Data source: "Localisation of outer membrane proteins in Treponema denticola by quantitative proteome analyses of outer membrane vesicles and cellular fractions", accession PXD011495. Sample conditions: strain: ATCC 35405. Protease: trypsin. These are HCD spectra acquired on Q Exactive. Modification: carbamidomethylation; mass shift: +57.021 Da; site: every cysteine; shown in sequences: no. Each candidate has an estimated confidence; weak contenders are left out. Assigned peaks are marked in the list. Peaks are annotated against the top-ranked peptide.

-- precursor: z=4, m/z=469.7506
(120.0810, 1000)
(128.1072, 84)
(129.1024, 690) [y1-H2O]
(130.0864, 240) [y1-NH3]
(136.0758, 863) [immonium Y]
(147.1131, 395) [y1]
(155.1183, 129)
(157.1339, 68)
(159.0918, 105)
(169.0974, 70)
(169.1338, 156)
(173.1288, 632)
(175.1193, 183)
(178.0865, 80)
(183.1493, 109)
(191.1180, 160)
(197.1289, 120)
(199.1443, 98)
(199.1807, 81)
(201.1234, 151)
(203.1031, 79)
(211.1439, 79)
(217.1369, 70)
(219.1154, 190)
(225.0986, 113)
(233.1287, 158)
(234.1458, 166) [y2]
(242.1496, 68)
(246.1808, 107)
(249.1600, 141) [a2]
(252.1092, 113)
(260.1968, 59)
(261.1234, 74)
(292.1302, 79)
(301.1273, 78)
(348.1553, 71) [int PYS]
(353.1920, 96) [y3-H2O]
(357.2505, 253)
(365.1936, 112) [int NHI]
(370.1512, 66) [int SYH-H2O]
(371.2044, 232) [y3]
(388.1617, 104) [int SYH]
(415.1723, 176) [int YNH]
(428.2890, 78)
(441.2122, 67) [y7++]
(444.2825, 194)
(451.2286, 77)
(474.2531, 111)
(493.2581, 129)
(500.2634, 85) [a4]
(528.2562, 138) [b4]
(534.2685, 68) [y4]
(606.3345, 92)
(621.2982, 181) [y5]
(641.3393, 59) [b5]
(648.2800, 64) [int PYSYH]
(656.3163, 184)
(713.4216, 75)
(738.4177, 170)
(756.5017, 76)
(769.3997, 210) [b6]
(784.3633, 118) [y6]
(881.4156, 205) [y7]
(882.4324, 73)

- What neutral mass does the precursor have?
  The expression (m/z − 1.00728) × 4 evaluates to 1874.973 Da.

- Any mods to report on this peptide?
  No modifications to list.

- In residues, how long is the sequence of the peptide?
  It contains 15 residues.

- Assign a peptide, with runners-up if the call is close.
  {"LYNHIQLLPYSYHSK": "99%"}